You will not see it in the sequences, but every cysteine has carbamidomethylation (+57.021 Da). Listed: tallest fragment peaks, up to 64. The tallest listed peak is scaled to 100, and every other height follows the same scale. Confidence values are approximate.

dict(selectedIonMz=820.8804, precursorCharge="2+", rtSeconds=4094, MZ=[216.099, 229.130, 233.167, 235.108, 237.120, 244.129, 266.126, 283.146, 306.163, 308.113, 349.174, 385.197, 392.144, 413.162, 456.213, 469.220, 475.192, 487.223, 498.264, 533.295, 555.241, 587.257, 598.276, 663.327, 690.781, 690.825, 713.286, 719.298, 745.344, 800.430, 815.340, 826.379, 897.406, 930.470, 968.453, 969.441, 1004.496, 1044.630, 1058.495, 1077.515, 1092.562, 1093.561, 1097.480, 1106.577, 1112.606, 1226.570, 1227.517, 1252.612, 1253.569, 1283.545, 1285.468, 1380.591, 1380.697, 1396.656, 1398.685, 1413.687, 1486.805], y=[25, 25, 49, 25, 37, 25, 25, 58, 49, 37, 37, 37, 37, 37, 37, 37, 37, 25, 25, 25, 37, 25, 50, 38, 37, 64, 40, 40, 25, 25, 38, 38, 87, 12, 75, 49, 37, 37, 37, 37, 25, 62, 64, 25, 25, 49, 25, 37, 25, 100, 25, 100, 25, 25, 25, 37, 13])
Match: LFPGEEAAIDEYMR (99%)
Mods: none | Calculated mass: 1639.7552 Da | Intensity explained: 35% | Precursor neutral mass: 1639.746 Da
Fragment ions: 233.167 (a2+), 306.163 (y2+), 413.162 (int PGEE), 469.220 (y3+), 555.241 (int PGEEAA), 598.276 (y4+), 713.286 (y5+), 826.379 (y6+), 897.406 (y7+), 968.453 (y8+), 1097.480 (y9+), 1283.545 (y11+), 1380.591 (y12+)

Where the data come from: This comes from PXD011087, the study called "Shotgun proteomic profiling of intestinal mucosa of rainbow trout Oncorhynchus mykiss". The sample is from Oncorhynchus mykiss. Recorded for this sample: material: posterior intestinal mucosa; treatment: Yersinia ruckeri biotype 2 (A7959-11) bath exposure; time: 3 days post exposure; extract: FASP tryptic digest. The digesting enzyme was trypsin. The spectra were recorded on TripleTOF 5600.